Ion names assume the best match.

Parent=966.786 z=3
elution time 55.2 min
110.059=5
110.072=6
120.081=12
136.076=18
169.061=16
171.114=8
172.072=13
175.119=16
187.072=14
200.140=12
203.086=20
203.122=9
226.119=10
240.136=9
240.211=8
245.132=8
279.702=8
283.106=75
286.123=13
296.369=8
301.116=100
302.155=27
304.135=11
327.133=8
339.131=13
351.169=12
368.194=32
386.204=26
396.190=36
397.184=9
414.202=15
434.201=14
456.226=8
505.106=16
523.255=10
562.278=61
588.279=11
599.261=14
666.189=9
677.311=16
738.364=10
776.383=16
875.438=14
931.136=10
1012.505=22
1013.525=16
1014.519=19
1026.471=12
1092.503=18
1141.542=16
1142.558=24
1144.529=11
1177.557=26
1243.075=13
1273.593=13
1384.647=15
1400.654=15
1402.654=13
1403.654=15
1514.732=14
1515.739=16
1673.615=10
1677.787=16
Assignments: 1014.519 [y8+], 1402.654 [y11+], 1515.739 [y12+], 1092.503 [y18++], 1177.557 [y20++], 1243.075 [y21++], 187.072 [b2+], 301.116 [b3+], 414.202 [b4+], 1384.647 [y11-H2O+], 169.061 [b2-H2O+], 283.106 [b3-H2O+], 396.190 [b4-H2O+], 386.204 [a4+], 286.123 [int(MAT-H2O)], 302.155 [int(MAV)], 304.135 [int(MAT)], 110.072 [H immonium], 136.076 [Y immonium], 1403.654 [y11+ isotope]
Putative IDs: {"EGNIMAVMATAMYLQMEHVVDTC(+57.02)RK": "very likely"}
Elemental formula: C121H200N34O38S5 | Intensity explained: 45% | Backbone bonds with an ion: 8 of 24 | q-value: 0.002 | Protein match: B-cell lymphoma 6 protein (BCL6, P41182) | Species: Homo sapiens | Neutral mass: 2897.336 Da

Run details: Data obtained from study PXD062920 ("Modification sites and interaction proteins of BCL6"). The sample was taken from Homo sapiens. Recorded for this sample: material: BCL6 immunocomplex gel band; extract: BCL6 immunoprecipitation, in-gel trypsin digest; treatment: bait: BCL6. Cleaved with trypsin. Instrument: Orbitrap Fusion Lumos; fragmentation: HCD.